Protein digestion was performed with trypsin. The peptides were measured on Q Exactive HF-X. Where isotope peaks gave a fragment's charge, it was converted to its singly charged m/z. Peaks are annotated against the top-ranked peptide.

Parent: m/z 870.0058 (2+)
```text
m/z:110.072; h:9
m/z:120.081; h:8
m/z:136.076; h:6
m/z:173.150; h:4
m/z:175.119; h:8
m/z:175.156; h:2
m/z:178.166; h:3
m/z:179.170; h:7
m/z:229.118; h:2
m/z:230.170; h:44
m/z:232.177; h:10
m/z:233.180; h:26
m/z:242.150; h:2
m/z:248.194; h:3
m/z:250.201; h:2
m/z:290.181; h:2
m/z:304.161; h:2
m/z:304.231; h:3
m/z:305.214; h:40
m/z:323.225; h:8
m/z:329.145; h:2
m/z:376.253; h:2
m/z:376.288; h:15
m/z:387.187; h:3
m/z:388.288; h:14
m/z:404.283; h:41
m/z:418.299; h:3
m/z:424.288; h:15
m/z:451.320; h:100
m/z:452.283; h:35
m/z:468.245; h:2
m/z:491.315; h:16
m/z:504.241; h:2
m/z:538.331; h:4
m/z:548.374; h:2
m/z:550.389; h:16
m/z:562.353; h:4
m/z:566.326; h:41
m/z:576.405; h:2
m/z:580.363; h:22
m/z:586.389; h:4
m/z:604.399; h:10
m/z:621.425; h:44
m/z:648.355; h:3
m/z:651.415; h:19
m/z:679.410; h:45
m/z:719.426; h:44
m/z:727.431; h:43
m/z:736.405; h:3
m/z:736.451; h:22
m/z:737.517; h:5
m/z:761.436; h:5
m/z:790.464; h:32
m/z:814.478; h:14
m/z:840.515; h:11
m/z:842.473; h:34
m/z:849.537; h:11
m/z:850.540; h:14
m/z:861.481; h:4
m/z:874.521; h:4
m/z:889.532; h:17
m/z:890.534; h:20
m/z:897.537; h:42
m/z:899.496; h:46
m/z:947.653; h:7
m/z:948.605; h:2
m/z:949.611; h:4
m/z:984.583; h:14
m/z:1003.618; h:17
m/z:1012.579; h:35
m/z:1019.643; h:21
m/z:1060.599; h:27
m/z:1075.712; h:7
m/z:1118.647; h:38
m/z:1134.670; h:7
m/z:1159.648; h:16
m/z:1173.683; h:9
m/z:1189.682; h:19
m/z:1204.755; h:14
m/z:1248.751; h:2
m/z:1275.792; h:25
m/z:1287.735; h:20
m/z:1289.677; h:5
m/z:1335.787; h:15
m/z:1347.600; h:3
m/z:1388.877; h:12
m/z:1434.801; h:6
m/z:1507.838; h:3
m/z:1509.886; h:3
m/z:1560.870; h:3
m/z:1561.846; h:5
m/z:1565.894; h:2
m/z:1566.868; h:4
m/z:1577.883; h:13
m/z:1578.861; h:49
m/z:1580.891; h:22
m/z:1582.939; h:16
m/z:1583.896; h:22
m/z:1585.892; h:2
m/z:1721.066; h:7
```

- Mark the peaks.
  immonium F = 120.081; immonium Y = 136.076; cleaved tag = 305.214; a1 = 424.288; y1 = 451.320; b1 = 452.283; a2 = 538.331; y2-H2O = 562.353; b2 = 566.326; y2 = 580.363; a3 = 651.415; b3 = 679.410; y3 = 727.431; a4 = 814.478; y4 = 840.515; b4 = 842.473; y5 = 897.537; b5 = 899.496; a6 = 984.583; b6 = 1012.579; y6 = 1060.599; b7 = 1159.648; y7 = 1173.683; y8 = 1287.735

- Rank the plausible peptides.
  [+304.2071]-FNLYGIFEK[+304.2071] (0.99)